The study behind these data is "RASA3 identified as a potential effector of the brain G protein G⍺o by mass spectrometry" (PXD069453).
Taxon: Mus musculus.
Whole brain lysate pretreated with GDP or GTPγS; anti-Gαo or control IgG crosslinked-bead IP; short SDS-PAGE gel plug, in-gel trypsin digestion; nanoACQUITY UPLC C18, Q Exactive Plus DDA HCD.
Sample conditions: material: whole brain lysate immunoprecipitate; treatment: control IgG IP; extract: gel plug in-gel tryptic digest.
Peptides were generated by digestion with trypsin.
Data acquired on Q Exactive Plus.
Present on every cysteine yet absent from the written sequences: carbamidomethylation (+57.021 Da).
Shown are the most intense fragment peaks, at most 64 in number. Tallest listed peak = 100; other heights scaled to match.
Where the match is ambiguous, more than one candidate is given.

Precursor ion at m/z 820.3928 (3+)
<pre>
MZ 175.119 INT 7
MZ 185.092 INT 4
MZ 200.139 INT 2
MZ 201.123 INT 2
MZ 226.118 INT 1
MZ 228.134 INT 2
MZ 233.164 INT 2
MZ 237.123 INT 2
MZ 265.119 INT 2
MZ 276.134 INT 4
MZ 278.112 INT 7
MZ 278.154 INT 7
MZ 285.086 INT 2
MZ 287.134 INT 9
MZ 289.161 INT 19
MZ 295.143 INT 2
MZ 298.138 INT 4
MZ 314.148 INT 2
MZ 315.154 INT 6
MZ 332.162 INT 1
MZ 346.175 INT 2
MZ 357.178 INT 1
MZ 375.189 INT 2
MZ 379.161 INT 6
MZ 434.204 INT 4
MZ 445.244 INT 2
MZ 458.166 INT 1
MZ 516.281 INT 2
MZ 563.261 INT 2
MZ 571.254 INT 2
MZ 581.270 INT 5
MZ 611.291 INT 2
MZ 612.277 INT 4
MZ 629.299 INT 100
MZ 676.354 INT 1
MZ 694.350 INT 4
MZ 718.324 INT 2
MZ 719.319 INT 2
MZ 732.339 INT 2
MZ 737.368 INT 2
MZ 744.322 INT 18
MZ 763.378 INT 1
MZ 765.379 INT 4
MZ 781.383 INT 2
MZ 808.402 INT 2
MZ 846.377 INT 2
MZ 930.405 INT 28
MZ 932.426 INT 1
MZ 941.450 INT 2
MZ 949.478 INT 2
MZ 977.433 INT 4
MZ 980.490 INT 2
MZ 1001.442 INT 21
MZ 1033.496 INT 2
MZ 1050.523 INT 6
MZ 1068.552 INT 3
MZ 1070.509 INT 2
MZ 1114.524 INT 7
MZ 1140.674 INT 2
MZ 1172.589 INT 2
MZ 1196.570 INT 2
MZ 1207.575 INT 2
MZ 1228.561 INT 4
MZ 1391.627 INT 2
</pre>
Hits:
1. TGQFFLSSVTYNLAWDPQDNR | confident
Mods: none
Molecular formula: C111H159N29O35
Error: +0.5 ppm
Cleavages seen: 14 of 20
Taxon: Mus musculus
Observed mass: 2458.157 Da
Order not shown by the fragments: T1-Q3, S8-T10, P17-D19
Matched peaks:
<pre>
MZ 175.119 INT 7 "y1"
MZ 185.092 INT 4 "unknown"
MZ 200.139 INT 2 "int NL-CO"
MZ 201.123 INT 2 "int LS"
MZ 226.118 INT 1 "int PQ"
MZ 228.134 INT 2 "int NL"
MZ 233.164 INT 2 "unknown"
MZ 237.123 INT 2 "int TY-CO"
MZ 265.119 INT 2 "int TY"
MZ 276.134 INT 4 "int QF"
MZ 278.112 INT 7 "int YN"
MZ 278.154 INT 7 "unknown"
MZ 285.086 INT 2 "unknown"
MZ 287.134 INT 9 "b3"
MZ 289.161 INT 19 "y2"
MZ 295.143 INT 2 "int FF"
MZ 298.138 INT 4 "unknown"
MZ 314.148 INT 2 "unknown"
MZ 315.154 INT 6 "y5++"
MZ 332.162 INT 1 "unknown"
MZ 346.175 INT 2 "unknown"
MZ 357.178 INT 1 "unknown"
MZ 375.189 INT 2 "int SSVT"
MZ 379.161 INT 6 "int TYN"
MZ 434.204 INT 4 "b4"
MZ 445.244 INT 2 "unknown"
MZ 458.166 INT 1 "unknown"
MZ 516.281 INT 2 "unknown"
MZ 563.261 INT 2 "b5-H2O"
MZ 571.254 INT 2 "unknown"
MZ 581.270 INT 5 "b5"
MZ 611.291 INT 2 "y5-H2O"
MZ 612.277 INT 4 "y5-NH3"
MZ 629.299 INT 100 "y5"
MZ 676.354 INT 1 "b6-H2O"
MZ 694.350 INT 4 "b6"
MZ 718.324 INT 2 "unknown"
MZ 719.319 INT 2 "unknown"
MZ 732.339 INT 2 "unknown"
MZ 737.368 INT 2 "unknown"
MZ 744.322 INT 18 "y6"
MZ 763.378 INT 1 "b7-H2O"
MZ 765.379 INT 4 "unknown"
MZ 781.383 INT 2 "b7"
MZ 808.402 INT 2 "unknown"
MZ 846.377 INT 2 "unknown"
MZ 930.405 INT 28 "y7"
MZ 932.426 INT 1 "unknown"
MZ 941.450 INT 2 "unknown"
MZ 949.478 INT 2 "b9-H2O"
MZ 977.433 INT 4 "unknown"
MZ 980.490 INT 2 "unknown"
MZ 1001.442 INT 21 "y8"
MZ 1033.496 INT 2 "unknown"
MZ 1050.523 INT 6 "b10-H2O"
MZ 1068.552 INT 3 "unknown"
MZ 1070.509 INT 2 "unknown"
MZ 1114.524 INT 7 "y9"
MZ 1140.674 INT 2 "unknown"
MZ 1172.589 INT 2 "unknown"
MZ 1196.570 INT 2 "unknown"
MZ 1207.575 INT 2 "unknown"
MZ 1228.561 INT 4 "y10"
MZ 1391.627 INT 2 "y11"
</pre>